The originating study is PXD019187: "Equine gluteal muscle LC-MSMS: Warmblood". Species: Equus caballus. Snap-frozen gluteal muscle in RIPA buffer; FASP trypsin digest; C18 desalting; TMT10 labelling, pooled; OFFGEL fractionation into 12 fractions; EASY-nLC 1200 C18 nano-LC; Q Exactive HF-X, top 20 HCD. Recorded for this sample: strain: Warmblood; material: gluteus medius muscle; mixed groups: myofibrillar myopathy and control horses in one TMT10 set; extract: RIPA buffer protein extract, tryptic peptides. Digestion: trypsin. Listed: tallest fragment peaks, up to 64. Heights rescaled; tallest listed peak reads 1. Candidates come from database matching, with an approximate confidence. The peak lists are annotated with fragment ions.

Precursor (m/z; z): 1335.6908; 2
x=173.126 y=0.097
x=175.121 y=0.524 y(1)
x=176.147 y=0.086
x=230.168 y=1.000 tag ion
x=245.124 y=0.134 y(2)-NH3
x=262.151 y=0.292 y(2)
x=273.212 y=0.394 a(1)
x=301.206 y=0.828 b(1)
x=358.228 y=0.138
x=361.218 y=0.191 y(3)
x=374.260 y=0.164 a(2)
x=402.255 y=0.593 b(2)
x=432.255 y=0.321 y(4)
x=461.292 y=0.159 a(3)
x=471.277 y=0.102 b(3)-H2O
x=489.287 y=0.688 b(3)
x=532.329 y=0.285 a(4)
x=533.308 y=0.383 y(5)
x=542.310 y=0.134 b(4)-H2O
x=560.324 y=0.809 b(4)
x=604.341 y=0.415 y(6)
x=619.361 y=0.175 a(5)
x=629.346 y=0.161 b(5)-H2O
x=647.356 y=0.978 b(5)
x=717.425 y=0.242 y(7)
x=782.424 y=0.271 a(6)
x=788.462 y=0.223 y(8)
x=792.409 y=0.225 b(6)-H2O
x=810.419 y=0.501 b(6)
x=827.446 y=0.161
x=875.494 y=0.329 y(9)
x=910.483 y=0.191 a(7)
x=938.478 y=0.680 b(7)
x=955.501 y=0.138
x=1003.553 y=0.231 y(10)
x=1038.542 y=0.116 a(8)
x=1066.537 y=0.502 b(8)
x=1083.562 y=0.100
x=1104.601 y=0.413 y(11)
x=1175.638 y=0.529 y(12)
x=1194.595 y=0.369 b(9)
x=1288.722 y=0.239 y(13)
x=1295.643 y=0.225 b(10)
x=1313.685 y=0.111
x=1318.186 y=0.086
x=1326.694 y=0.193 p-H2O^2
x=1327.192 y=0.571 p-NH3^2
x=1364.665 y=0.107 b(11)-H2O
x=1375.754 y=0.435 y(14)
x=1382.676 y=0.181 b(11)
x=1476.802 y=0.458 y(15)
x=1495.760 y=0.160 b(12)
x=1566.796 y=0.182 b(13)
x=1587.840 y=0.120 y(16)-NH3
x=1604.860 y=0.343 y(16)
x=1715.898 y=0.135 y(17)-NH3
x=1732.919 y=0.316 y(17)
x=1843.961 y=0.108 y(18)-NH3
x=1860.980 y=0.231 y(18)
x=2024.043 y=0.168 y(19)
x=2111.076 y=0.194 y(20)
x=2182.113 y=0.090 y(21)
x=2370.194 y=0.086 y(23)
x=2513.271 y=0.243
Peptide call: (tmt)-ATSASYQQQTSLATQSALATAVSR 99%
Molecular formula: C109[13C]4H189N32[15N]O41
Calculated mass: 2669.3823 Da
Mass error: -5.7 ppm
Bond coverage: 23 of 23
Species: Equus caballus
Precursor neutral mass: 2669.367 Da